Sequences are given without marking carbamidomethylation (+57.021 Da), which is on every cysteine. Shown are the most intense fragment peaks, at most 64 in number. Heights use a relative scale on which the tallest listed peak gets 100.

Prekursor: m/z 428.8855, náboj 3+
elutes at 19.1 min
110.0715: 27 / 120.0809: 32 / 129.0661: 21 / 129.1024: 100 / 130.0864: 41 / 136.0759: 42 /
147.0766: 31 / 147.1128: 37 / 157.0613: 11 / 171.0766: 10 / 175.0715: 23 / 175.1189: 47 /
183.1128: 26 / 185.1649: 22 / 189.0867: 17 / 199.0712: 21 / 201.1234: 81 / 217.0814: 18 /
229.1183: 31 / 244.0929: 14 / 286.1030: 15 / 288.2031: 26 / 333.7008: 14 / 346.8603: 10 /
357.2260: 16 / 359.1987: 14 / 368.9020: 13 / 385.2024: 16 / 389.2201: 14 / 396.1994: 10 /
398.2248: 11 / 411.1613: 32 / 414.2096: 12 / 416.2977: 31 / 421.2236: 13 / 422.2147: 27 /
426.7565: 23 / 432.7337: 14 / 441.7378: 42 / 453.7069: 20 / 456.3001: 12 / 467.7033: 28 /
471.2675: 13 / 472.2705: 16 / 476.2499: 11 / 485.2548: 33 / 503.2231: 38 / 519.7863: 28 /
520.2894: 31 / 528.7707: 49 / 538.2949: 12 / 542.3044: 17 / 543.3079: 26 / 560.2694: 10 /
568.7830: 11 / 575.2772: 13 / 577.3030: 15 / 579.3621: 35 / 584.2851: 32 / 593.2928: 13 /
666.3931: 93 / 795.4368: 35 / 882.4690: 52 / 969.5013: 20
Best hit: VESSSESYKIR
Confidence: almost certain
PTMs: none
Precursor mass error: -0.8 ppm
Explained intensity: 51%
Neutral mass: 1283.635 Da
Residues whose order the peaks leave open: none
Matched peaks: immonium Y 136.0759; internal-SS-CO 147.0766; internal-SS-H2O 157.0613; internal-SS 175.0715; y(1) 175.1189; internal-ES-CO 189.0867; internal-ES-H2O 199.0712; a(2) 201.1234; internal-ES 217.0814; b(2) 229.1183; y(2) 288.2031; y(5)++ 333.7008; y(6)-H2O++ 389.2201; y(6)++ 398.2248; y(3) 416.2977; y(7)-H2O++ 432.7337; y(7)++ 441.7378; y(8)-H2O++ 476.2499; y(8)++ 485.2548; y(9)++ 528.7707; y(4) 579.3621; y(10)-H2O++ 584.2851; y(10)++ 593.2928; y(5) 666.3931; y(6) 795.4368; y(7) 882.4690; y(8) 969.5013

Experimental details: Fragmentation by HCD. The peptides are synthetic standards.